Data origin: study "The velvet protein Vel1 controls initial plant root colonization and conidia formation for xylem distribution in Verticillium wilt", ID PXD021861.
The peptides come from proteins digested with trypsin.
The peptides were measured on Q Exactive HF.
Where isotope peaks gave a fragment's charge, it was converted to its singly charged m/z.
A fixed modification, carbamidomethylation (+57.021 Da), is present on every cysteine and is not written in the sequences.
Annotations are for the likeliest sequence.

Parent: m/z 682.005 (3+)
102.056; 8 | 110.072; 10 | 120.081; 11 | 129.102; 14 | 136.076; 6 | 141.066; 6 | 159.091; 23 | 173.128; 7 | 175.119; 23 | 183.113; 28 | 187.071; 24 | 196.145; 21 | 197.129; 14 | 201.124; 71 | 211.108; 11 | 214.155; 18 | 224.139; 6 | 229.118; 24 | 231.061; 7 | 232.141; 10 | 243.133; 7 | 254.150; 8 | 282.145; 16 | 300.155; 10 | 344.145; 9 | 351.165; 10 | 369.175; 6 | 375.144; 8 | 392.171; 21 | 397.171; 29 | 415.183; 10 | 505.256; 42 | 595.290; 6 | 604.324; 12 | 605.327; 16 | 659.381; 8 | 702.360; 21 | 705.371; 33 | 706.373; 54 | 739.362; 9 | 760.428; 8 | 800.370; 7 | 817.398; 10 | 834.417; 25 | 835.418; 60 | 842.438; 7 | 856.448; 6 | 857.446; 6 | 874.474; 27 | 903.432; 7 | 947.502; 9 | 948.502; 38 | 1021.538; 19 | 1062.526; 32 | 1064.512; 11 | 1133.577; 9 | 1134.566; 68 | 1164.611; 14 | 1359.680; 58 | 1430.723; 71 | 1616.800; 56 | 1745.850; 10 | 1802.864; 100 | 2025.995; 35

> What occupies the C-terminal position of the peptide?
It is arginine (R).

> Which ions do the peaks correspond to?
175.119 [y1], 702.360 [y6], 817.398 [y7], 595.290 [y10++], 1359.680 [y12], 1430.723 [y13], 1616.800 [y14], 1745.850 [y15], 1802.864 [y16], 800.370 [y7-NH3], 224.139 [b2-H2O], 282.145 [b3-NH3], 214.155 [a2], 300.155 [internal-LGE], 102.056 [E immonium], 159.091 [W immonium]

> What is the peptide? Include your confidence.
  QLGEWAGLCVLDREGNAR - 0.99